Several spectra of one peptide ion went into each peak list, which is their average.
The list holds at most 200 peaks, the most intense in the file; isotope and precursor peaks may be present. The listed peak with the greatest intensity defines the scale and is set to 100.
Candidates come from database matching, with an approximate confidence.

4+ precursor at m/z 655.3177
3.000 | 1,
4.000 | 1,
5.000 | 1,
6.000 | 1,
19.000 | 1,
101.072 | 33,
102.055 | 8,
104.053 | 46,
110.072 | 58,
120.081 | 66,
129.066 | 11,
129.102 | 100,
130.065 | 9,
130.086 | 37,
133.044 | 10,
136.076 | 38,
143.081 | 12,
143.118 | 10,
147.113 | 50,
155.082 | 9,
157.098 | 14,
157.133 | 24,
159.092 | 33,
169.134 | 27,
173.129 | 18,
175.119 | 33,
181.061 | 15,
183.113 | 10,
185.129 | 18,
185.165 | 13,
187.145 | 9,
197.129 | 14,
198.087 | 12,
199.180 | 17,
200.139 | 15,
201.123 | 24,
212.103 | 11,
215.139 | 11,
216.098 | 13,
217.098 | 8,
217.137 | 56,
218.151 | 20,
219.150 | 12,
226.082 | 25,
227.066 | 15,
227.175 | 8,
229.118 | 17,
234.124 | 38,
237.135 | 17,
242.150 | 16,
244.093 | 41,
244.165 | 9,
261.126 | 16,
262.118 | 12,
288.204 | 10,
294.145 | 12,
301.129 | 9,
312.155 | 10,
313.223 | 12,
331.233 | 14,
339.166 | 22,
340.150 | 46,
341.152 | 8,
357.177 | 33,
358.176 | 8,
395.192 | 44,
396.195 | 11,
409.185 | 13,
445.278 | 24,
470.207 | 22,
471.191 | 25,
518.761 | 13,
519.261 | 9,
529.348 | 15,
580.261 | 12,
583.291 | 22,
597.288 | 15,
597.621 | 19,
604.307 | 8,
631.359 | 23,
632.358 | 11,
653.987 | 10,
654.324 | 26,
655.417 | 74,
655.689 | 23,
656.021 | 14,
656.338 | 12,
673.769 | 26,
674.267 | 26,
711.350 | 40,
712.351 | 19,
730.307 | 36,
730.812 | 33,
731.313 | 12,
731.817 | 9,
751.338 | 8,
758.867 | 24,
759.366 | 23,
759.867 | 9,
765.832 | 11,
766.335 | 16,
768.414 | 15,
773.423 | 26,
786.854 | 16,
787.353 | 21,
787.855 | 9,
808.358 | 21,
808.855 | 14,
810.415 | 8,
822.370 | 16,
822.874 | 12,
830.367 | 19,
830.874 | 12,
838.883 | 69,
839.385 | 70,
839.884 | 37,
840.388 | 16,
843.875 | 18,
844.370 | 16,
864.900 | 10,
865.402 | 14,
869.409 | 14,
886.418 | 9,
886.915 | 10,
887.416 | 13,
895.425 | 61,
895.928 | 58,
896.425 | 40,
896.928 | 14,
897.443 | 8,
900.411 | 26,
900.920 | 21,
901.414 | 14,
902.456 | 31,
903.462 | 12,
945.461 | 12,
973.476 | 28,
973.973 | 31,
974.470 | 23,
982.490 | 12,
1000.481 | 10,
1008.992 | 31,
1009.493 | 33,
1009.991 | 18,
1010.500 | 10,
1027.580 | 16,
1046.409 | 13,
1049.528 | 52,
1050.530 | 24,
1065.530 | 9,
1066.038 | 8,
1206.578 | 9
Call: QDLMLAGVIC[Carbamidomethyl]GN[Deamidated]RYEEHWNLAK
Chance of being right: 90%
Mods: carbamidomethylation on C10 and deamidation on N12
Calculated monoisotopic mass: 2617.2417 Da
Bond coverage: 10 of 21
Source protein: Phenylalanine--tRNA ligase beta subunit (pheT, P07395)
Location: 588-609
Taxon: Escherichia coli
Fragment matches: y1-H2O 129.10 | immonium H 110.07 | y1 147.11 | b3-NH3 340.15 | immonium M 104.05 | b2 244.09 | b7-H2O 711.35 | immonium Y 136.08 | y1-NH3 130.09 | b3 357.18 | immonium W 159.09 | a1 101.07 | b2-H2O 226.08 | b4-NH3 471.19 | y2-NH3 201.12 | y4 445.28 | y5 631.36 | b4-H2O 470.21 | b5-H2O 583.29 | b3-H2O 339.17 | y2 218.15 | b7-H2O 13C 712.35 | y14^3 597.62 | y13-H2O^2 830.37 | internal-LAG 242.15 | y6 768.41 | y2-H2O 200.14 | b2-NH3 227.07 | y3 331.23 | a2 216.10 | y14-NH3^2 887.42 | y15^2 945.46 | y3-H2O 313.22 | y13-H2O^2 13C 830.87 | y5 13C 632.36 | immonium C(cam) 133.04 | y17-H2O^2 1000.48 | immonium E 102.06 | b8-H2O 810.42 | b3 13C 358.18 | b3-NH3 13C 341.15

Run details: Sample: Escherichia coli. The technique used to fragment the peptides was HCD.